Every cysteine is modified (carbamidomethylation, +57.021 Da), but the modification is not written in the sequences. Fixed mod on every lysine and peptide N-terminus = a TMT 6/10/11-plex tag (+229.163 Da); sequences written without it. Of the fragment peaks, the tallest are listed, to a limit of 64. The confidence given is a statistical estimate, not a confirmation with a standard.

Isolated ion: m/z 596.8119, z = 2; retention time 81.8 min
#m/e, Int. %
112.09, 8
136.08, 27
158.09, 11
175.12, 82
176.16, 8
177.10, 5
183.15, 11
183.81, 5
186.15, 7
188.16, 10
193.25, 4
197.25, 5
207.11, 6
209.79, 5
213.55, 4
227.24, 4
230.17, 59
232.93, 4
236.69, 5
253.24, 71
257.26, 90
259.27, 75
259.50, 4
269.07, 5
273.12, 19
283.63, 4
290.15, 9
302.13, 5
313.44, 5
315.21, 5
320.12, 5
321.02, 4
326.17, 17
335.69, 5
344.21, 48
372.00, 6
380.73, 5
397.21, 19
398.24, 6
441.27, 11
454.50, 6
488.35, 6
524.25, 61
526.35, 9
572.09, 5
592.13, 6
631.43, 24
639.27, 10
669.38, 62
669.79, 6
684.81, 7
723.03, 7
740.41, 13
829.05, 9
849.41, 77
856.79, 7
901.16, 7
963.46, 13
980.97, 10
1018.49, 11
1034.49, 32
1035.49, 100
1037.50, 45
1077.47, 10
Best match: NPIDAYDR (0.99)
Formula: C49[13C]4H82N13[15N]O17 | Theoretical neutral mass: 1191.6087 Da | Matched intensity: 44% | Cleavages seen: 7 of 7 | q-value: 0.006 | Organism: Mytilus galloprovincialis | Measured neutral mass: 1191.609 Da
Annotated peaks:
y1: 175.12
y7: 849.41
b4: 669.38
y4: 524.25
intact tag: 230.17
b1: 344.21
imm. Y: 136.08
int. PIDA: 397.21
y2-NH3: 273.12
int. PID: 326.17
b5: 740.41
b2: 441.27
y1-NH3: 158.09
y5: 639.27
y2: 290.15
a3: 526.35
imm. R-NH3: 112.09

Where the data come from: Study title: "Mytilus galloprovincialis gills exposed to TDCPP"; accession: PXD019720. The biological source of the sample is Mytilus galloprovincialis. Cleavage enzyme: trypsin. Data were collected on LTQ Orbitrap Elite.